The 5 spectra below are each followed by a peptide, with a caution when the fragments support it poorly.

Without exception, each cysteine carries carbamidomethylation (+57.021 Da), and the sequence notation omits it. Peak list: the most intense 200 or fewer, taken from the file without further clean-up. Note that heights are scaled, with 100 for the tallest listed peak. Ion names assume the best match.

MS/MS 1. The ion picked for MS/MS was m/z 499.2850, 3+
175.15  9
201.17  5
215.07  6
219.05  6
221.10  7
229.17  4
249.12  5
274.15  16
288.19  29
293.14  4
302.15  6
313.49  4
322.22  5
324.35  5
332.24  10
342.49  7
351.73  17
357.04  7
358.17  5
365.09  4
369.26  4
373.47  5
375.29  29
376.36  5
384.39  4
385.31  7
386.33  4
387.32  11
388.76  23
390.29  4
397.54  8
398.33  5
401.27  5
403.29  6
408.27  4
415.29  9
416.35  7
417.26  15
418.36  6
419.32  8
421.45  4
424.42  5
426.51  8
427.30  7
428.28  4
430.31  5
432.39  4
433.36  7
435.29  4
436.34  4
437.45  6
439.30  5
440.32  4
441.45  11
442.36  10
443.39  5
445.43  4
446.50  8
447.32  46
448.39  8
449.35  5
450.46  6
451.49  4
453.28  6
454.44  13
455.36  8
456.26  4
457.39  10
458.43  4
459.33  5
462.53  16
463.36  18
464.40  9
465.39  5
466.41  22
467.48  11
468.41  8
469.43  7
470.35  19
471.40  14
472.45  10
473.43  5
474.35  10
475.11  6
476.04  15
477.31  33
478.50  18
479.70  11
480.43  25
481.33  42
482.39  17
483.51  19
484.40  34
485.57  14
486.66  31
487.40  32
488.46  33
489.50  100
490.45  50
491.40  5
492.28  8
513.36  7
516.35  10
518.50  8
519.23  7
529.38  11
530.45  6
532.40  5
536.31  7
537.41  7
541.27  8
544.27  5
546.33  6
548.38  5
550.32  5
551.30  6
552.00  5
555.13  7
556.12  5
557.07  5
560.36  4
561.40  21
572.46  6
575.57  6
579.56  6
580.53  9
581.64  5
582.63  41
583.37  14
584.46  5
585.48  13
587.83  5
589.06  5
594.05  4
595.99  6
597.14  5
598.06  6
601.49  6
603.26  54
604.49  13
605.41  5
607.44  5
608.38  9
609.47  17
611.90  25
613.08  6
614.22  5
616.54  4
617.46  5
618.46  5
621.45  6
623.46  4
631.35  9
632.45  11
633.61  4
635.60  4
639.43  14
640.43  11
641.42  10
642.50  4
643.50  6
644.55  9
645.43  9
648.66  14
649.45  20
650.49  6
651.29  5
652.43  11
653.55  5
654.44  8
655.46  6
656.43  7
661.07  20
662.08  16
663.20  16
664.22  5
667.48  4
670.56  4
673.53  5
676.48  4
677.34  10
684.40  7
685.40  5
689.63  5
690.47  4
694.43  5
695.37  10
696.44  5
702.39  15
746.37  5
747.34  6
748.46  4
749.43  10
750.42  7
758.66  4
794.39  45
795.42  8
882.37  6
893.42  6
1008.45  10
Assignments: 175.15 = y1 | 516.35 = y4 | 603.26 = y5 | 702.39 = y6 | 351.73 = y6^2 | 435.29 = b3 | 695.37 = b5 | 794.39 = b6 | 447.32 = b7^2 | 417.26 = b3-18 | 677.34 = b5-18 | 288.19 = y2 or b2 | 418.36 = b3-18 M+1 | 696.44 = b5 M+1 | 795.42 = b6 M+1
First choice: MRFFLVVSDLIR [good, 90%] or VPTPNVSVVDLTVR [speculative, 5%]
Backbone bonds with an ion: 6 of 11

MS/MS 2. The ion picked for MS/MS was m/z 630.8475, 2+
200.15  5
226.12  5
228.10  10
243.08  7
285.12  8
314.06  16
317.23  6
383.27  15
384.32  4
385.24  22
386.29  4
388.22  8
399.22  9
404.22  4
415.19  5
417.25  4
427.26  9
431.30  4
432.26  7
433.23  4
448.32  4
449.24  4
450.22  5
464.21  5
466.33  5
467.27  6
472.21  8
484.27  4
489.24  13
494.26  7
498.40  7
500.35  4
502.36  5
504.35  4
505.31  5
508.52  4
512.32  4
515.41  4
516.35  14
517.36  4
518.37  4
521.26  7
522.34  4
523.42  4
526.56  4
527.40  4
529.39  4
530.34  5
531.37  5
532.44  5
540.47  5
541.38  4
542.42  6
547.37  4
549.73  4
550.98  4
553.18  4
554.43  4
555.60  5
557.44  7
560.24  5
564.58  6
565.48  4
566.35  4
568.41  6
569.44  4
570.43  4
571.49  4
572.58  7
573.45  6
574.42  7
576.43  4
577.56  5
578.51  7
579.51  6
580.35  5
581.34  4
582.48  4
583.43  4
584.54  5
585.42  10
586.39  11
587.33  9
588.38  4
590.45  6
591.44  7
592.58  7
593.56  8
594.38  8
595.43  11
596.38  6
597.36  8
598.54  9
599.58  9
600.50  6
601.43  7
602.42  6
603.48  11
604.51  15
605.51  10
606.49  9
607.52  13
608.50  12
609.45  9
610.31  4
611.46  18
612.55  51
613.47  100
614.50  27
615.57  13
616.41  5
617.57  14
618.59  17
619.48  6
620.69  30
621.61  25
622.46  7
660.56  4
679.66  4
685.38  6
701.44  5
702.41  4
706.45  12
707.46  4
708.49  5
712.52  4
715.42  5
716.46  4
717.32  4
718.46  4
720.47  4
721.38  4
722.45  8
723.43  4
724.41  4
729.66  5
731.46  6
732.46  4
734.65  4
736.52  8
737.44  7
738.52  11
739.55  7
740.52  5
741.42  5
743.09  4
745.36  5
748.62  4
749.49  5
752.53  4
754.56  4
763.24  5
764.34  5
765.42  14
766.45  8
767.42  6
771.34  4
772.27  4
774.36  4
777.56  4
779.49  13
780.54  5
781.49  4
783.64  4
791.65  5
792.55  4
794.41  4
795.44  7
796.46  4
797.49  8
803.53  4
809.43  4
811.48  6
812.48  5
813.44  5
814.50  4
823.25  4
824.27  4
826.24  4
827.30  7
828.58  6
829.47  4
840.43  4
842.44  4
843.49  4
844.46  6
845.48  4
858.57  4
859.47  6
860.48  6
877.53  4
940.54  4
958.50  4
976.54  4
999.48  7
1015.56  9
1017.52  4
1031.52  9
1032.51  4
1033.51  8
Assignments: no assignments
First choice: not identified

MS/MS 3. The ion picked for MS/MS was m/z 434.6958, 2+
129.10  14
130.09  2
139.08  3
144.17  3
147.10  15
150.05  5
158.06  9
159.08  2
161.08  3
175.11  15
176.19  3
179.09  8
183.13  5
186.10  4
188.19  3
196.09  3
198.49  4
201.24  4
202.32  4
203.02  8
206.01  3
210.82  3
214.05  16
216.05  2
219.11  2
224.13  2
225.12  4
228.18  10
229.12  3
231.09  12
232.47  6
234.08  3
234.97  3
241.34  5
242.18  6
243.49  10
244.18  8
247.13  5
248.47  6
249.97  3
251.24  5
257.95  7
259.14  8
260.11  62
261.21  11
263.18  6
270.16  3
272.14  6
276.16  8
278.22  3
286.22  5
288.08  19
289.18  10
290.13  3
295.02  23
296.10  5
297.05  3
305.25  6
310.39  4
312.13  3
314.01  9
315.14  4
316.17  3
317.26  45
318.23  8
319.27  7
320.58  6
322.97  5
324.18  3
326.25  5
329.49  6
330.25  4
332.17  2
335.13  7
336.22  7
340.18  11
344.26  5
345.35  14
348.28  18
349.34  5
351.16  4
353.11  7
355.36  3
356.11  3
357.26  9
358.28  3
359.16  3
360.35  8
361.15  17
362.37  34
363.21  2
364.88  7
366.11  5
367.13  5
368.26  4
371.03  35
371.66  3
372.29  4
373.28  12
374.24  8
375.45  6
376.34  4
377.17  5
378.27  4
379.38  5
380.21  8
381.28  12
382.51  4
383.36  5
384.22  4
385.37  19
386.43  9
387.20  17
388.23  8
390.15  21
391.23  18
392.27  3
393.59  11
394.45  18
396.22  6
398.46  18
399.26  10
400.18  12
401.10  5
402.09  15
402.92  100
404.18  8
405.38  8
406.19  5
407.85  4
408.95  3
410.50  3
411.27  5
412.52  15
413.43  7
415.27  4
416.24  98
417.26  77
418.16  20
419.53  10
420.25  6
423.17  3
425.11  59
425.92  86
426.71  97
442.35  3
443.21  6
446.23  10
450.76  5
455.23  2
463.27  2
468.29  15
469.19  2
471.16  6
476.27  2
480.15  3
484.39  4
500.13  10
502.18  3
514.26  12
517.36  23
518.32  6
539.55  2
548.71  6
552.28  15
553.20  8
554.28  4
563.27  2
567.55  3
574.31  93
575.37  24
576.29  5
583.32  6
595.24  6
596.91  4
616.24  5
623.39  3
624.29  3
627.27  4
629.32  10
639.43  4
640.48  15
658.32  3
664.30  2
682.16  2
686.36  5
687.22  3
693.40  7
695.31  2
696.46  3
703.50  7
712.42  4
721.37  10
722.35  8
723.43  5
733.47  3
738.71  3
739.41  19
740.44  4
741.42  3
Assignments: 147.10 = y1 | 260.11 = y2 | 317.26 = y3 | 446.23 = y4 | 517.36 = y5 | 574.31 = y6 | 721.37 = y7 | 295.02 = b2 | 423.17 = b4 | 552.28 = b5 | 129.10 = y1-18 | 425.92 = parent-18^2 | 518.32 = y5 M+1 | 575.37 = y6 M+1
First choice: M(ox)M(ox)GAEGLK [good, 85%] or something else [speculative, 15%]
Backbone bonds with an ion: 7 of 7

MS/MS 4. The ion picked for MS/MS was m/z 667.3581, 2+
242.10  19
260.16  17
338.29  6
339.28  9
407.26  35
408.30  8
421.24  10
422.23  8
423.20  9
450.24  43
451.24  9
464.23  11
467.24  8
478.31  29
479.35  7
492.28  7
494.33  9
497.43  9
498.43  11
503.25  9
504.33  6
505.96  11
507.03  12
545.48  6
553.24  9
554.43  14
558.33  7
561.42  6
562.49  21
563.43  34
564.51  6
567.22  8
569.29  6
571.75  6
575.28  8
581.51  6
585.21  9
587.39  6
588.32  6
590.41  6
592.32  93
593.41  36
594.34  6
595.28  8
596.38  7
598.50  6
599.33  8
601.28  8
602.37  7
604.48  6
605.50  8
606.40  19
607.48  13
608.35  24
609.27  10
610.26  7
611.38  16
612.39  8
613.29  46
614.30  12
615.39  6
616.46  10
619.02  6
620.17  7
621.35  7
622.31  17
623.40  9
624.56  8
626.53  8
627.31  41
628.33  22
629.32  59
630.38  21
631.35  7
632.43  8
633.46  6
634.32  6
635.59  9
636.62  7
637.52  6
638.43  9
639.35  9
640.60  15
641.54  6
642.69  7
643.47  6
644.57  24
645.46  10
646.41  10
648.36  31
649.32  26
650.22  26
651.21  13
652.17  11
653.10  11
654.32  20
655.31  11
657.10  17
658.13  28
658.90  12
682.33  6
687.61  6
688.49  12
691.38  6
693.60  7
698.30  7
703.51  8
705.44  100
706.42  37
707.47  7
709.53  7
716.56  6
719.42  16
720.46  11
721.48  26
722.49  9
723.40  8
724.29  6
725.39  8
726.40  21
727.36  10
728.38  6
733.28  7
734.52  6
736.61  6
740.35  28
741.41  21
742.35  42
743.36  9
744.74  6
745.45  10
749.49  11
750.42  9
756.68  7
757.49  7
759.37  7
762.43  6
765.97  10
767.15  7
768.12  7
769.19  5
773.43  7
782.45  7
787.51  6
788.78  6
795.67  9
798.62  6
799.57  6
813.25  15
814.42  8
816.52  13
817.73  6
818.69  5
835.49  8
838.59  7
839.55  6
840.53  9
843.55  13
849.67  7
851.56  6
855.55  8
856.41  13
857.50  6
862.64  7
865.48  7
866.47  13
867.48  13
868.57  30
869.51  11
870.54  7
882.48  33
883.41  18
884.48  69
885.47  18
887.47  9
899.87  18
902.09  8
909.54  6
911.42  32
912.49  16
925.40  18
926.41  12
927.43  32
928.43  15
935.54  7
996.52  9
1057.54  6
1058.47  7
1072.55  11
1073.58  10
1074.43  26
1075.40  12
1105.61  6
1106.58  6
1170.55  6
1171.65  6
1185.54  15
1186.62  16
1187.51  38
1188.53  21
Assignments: no assignments
First choice: none found

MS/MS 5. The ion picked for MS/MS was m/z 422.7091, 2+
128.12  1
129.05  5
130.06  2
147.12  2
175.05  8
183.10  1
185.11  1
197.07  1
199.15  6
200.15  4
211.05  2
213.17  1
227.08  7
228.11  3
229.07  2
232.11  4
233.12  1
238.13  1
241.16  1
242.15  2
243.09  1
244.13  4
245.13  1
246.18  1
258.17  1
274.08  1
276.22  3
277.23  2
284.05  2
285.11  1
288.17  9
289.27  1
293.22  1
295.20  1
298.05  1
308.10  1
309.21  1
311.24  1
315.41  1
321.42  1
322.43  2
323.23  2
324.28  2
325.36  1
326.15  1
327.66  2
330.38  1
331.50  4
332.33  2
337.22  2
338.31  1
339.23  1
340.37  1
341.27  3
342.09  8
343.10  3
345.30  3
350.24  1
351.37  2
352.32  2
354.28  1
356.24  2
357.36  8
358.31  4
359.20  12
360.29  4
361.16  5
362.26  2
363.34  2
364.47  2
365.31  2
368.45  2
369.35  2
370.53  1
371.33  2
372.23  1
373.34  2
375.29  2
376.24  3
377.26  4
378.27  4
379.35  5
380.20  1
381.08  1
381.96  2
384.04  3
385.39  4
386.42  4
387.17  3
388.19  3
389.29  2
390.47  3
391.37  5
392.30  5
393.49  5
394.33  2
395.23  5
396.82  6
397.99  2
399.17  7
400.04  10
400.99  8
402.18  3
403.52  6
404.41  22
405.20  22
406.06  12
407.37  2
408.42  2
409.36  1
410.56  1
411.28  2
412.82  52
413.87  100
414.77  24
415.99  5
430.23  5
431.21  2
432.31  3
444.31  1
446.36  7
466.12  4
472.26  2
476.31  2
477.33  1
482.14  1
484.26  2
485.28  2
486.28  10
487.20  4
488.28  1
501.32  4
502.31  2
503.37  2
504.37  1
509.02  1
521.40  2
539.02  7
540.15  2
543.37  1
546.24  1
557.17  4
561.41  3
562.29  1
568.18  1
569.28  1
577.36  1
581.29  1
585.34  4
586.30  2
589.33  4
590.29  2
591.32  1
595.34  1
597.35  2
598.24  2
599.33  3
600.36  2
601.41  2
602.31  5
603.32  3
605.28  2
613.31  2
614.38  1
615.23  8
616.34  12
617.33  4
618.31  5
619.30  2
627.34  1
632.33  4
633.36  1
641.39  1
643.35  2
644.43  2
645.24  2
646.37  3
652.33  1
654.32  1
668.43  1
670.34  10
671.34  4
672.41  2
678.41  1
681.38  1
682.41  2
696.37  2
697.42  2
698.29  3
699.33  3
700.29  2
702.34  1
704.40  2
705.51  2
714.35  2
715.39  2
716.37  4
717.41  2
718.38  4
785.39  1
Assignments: 175.05 = y1 | 288.17 = y2 | 359.20 = y3 | 446.36 = y4 | 561.41 = y5 | 284.05 = b3 | 399.17 = b4 | 486.28 = b5 | 557.17 = b6 | 670.34 = b7 | 413.87 = parent-18^2 | 360.29 = y3 M+1 | 487.20 = b5 M+1 | 562.29 = y5 M+1 | 671.34 = b7 M+1
First choice: (pyro)-QATDSALR [fair, 70%] or something else [speculative, 30%]

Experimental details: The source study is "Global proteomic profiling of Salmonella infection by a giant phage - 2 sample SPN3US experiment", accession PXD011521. For digestion, trypsin was used. The spectra were recorded on LTQ Orbitrap Velos. Fragments were measured at unit resolution, so match them within 0.5 m/z.